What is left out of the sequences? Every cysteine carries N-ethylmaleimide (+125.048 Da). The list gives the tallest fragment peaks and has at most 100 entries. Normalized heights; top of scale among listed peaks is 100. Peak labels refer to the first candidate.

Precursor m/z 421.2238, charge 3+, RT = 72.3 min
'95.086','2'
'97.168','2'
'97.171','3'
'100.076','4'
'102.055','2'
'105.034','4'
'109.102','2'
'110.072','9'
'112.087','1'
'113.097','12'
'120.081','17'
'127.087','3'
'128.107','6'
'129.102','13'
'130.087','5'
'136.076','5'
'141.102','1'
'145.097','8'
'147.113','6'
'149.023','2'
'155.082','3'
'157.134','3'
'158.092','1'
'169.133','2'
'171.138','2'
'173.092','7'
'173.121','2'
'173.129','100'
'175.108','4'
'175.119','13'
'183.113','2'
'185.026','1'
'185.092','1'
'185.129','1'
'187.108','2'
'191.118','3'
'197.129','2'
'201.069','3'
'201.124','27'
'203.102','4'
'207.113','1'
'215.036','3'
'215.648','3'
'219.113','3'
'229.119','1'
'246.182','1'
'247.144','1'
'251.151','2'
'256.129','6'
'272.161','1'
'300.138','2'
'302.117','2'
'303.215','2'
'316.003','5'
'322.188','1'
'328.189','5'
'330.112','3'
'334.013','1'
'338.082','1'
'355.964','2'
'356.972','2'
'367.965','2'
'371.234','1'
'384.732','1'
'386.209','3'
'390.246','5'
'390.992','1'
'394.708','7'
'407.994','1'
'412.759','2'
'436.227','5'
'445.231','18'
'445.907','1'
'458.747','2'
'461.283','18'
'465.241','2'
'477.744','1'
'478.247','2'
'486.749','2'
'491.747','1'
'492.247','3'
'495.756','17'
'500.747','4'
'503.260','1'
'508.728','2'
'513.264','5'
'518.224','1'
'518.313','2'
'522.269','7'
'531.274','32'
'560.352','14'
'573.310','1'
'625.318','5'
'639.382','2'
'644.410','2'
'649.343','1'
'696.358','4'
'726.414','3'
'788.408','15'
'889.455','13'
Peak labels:
  175.119 y1+
  303.215 y2+
  390.246 y3+
  461.283 y4+
  560.352 y5+
  788.408 y6+
  394.708 y6++
  889.455 y7+
  445.231 y7++
  495.756 y8++
  531.274 y9++
  201.124 b2+
  272.161 b3+
  158.092 y1-NH3+
  436.227 y7-H2O++
  486.749 y8-H2O++
  522.269 y9-H2O++
  183.113 b2-H2O+
  173.129 a2+
  145.097 internal-AT-CO
  155.082 internal-AT-H2O
  157.134 internal-LA-CO
  173.092 internal-AT
  175.108 internal-TT-CO
  185.092 internal-TT-H2O
  185.129 internal-LA
  203.102 internal-TT
  302.117 internal-TC-CO
  330.112 internal-TC
  112.087 immonium R-NH3
Candidates, best first:
- SLATTCVASKR, confident, 99%
Molecular formula: C52H92N16O18S | Theoretical neutral mass: 1260.6496 Da | Observed mass: 1260.650 Da | Order taken from the database: S1-L2

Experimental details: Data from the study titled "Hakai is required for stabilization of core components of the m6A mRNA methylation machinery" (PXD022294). Sample source (organism): Drosophila melanogaster. Experimental condition: strain: S2R+; material: cells; genotype: control knockdown (lacZ dsRNA). Proteins were cut into peptides with trypsin. The instrument was Q Exactive Plus, and the fragmentation method was HCD.